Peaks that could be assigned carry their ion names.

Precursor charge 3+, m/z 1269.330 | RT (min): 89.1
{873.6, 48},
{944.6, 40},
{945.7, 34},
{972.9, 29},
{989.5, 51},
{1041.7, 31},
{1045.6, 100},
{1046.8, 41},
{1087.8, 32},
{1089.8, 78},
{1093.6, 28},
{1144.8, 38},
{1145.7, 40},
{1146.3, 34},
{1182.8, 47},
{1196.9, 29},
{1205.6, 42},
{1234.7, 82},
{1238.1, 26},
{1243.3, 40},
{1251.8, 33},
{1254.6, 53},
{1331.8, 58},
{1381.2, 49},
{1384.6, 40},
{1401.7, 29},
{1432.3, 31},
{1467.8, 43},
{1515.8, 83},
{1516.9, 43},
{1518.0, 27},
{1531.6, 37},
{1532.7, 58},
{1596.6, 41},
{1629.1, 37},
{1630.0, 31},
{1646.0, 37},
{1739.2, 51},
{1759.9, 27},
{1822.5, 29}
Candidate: no confident match

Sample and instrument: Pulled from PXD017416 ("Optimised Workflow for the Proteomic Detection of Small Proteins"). Species: Bacillus subtilis subsp. subtilis str. 168. Experimental condition: strain: 168 trp+; material: cells (intracellular proteins); extract: Lys-C digest; method: LTQ Orbitrap Elite, CID. Fragmentation: CID. Fragment m/z values are accurate only to about 0.5.